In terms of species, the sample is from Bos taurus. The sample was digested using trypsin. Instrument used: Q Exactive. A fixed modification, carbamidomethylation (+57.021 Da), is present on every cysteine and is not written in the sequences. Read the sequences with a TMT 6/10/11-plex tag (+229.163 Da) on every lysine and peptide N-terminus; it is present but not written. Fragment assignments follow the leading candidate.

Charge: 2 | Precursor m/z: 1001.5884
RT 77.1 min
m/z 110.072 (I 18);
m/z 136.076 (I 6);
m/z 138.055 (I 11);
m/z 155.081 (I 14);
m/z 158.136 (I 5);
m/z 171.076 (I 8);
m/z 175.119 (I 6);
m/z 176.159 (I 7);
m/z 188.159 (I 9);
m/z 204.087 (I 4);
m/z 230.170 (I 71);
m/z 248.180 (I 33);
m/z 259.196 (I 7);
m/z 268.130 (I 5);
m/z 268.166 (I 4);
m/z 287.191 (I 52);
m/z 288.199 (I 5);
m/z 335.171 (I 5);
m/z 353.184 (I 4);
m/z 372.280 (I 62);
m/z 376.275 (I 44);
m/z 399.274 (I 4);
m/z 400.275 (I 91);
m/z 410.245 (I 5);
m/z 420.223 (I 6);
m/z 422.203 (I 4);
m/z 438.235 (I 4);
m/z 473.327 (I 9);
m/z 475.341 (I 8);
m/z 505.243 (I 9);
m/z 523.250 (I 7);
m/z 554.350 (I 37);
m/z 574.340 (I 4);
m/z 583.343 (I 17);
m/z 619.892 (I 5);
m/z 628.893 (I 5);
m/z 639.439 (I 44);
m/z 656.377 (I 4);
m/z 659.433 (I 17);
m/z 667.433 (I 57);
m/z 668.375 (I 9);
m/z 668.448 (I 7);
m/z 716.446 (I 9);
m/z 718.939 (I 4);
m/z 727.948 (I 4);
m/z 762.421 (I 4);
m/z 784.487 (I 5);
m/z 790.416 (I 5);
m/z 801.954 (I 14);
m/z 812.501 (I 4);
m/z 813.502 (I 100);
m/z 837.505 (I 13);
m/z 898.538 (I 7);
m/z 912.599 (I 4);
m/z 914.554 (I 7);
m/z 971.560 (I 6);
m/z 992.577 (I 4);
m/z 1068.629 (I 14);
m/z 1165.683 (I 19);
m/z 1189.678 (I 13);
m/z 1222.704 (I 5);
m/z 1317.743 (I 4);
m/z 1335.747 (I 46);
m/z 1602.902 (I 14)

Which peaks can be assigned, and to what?
813.502 y6+, 400.275 b2+, 230.170 intact tag, 372.280 a2+, 667.433 b5+, 287.191 b1+, 1335.747 y12+, 639.439 a5+, 376.275 y1+, 554.350 b4+, 1165.683 y10+, 583.343 y10++, 659.433 y4+, 1068.629 y9+, 155.081 PG internal, 801.954 y15++, 1602.902 y15+, 1189.678 b11+, 837.505 b7+, 716.446 y5+, 668.375 y12++, 171.076 P[+15.9949]G internal, 475.341 y2+, 523.250 P[+15.9949]GPPGT internal, 914.554 y7+, 259.196 a1+, 971.560 y8+, 1222.704 y11+, 268.130 P[+15.9949]GP internal, 422.203 P[+15.9949]GPPG internal, 992.577 p-H2O++, 353.184 PPGT internal, 1317.743 y12-H2O+, 268.166 IPG internal, 438.235 PGLP[+15.9949]G internal, 574.340 y10-H2O++

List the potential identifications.
GIPGLP[+15.9949]GPPGTPGPSVK
P(correct): 0.90

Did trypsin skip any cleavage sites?
No missed sites.